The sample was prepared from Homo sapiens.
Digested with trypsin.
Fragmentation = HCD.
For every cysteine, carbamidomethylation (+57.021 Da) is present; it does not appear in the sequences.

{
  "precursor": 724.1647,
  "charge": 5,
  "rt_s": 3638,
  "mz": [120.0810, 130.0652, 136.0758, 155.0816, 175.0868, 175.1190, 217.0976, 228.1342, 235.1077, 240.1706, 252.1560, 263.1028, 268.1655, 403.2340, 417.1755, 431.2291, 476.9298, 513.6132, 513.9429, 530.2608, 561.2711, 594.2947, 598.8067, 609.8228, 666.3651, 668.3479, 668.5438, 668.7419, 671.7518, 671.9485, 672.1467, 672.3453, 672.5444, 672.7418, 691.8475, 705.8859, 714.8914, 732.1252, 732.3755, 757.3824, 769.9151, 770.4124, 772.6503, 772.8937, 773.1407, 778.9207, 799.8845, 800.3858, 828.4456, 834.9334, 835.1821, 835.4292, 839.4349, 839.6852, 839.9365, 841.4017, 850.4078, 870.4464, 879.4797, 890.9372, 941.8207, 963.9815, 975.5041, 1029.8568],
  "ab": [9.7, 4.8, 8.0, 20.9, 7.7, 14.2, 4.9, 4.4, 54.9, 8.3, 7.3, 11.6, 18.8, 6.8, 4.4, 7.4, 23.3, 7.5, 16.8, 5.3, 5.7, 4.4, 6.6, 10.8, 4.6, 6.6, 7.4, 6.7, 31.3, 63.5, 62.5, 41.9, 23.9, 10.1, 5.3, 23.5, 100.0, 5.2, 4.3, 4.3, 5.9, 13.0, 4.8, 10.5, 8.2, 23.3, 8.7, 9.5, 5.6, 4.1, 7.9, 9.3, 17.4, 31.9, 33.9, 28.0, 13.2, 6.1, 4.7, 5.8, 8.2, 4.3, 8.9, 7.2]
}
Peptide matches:
* DFPGIYTTINAHQWSETVQPIMEALRDATRR, probability 90%
Modifications: none | Calculated monoisotopic mass: 3615.7892 Da | Mass error: -0.6 ppm | Bonds covered: 12 of 30 | Order taken from the database: D1-F2, P3-G4, T8-I9, N10-V18, M22-D27, A28-R30
Ion assignments:
175.12  y1 +R
252.16  y4++ +ATR
609.82  y10++
666.37  y11++ +I
714.89  y12++ +P
476.93  y12+++
778.92  y13++ +Q
870.45  y22+++
941.82  y24+++ +TI
975.50  y25+++ +T
1029.86  y26+++ +Y
263.10  b2 +DF
417.18  b4 +PG
530.26  b5 +I
705.89  y12-H2O++
769.92  y13-H2O++
770.41  y13-NH3++
235.11  a2
268.17  int PGI
431.23  int PGIY
120.08  imm(F)
136.08  imm(Y)